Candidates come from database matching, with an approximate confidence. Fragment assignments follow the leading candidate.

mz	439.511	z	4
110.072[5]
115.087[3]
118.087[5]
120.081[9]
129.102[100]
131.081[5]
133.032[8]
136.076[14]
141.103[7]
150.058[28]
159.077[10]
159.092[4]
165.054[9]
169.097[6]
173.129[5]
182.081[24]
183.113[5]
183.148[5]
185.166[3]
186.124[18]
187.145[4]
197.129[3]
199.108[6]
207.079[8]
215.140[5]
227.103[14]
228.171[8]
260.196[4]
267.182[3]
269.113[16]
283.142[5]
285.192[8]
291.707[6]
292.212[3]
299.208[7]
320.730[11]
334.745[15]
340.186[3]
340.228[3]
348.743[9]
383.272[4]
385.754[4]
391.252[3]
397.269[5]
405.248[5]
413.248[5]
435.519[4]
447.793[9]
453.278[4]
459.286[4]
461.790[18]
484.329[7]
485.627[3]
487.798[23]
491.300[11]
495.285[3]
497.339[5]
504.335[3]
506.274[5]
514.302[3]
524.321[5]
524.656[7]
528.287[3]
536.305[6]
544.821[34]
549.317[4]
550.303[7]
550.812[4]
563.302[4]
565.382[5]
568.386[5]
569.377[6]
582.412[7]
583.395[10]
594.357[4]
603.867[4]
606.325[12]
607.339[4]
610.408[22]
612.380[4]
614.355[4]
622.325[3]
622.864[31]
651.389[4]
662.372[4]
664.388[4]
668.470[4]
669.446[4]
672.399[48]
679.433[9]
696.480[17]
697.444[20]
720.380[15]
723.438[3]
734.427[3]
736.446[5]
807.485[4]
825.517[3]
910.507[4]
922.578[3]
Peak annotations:
150.058 → y1
207.079 → y2
549.317 → y5
606.325 → y6
720.380 → y7
299.208 → b3
484.329 → b5
583.395 → b6
696.480 → b7
348.743 → b7++
397.269 → b8++
922.578 → b9
461.790 → b9++
603.867 → b12++
183.113 → b2-NH3
141.103 → b3-H2O++
565.382 → b6-H2O
340.228 → b7-NH3++
453.278 → b9-NH3++
Peptide matches: {"KAVGKVIPELNGKLTGM": "50%", "KAVGKVLPELNGKLTGM": "50%"}
Leucine and isoleucine cannot be told apart here.

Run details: The study covers Escherichia coli and Homo sapiens. The sample: strain: A549; material: cells. The peptides under study were measured in the absence of a protease digestion step. Acquisition: HCD on Orbitrap Exploris 480.